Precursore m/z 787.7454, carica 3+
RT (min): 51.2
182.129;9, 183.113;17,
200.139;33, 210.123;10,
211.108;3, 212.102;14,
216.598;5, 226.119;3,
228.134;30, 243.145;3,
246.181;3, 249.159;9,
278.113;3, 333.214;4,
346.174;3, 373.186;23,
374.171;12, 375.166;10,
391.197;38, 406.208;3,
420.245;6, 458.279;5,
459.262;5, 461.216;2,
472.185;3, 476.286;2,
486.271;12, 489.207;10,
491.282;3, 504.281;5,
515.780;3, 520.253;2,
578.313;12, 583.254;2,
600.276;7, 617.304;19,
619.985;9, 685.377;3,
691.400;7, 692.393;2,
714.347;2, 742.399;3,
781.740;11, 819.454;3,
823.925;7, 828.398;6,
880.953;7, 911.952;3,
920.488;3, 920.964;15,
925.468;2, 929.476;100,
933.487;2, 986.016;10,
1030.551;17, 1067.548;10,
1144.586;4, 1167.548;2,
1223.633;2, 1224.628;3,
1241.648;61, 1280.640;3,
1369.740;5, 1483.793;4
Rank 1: QVYIPNYNKPNPNQISASSVK (near certain)
Elemental formula: C105H165N29O33
Monoisotopic mass: 2360.2125 Da
Explained intensity: 83%
Cleavages seen: 17 of 20
Protein's organism: Mus musculus
Neutral mass: 2360.214 Da
Stretches of unproven order: Q1-V2, P12-N13, V20-K21
Marked peaks:
m/z 929.476: y17^2+
m/z 1241.648: y12
m/z 391.197: b3
m/z 200.139: a2
m/z 228.134: b2
m/z 373.186: b3-18
m/z 617.304: int(PNYNK)
m/z 1030.551: y10
m/z 920.964: y17-17^2+
m/z 212.102: int(PN)
m/z 578.313: y6
m/z 374.171: b3-17
m/z 486.271: b4-18
m/z 781.740: p-18^3+
m/z 1067.548: y19^2+
m/z 210.123: b2-18
m/z 375.166: int(PNY)
m/z 489.207: int(PNYN)
m/z 986.016: y18^2+
m/z 880.953: y16^2+
m/z 691.400: y7
m/z 823.925: y15^2+
m/z 420.245: y4
m/z 1369.740: y13
m/z 504.281: b4
m/z 1144.586: y11
m/z 1483.793: y14
m/z 333.214: y3
m/z 742.399: y14^2+
m/z 685.377: y13^2+
m/z 515.780: y10^2+
m/z 278.113: int(NY)
m/z 243.145: int(NK)
m/z 1224.628: y12-17
m/z 819.454: y8
m/z 246.181: y2
m/z 491.282: y5
m/z 211.108: b2-17
m/z 406.208: int(YNK)
m/z 476.286: a4
m/z 1223.633: y12-18
m/z 520.253: int(NYNK)

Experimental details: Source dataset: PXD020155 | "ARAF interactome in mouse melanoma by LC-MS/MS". Species sampled: Mus musculus. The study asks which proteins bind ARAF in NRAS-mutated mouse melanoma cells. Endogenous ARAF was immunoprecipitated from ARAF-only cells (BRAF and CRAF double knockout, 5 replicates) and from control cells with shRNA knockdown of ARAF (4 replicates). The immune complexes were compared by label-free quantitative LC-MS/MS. Proteins were cut into peptides with trypsin. Which instrument and fragmentation? Q Exactive HF-X and HCD.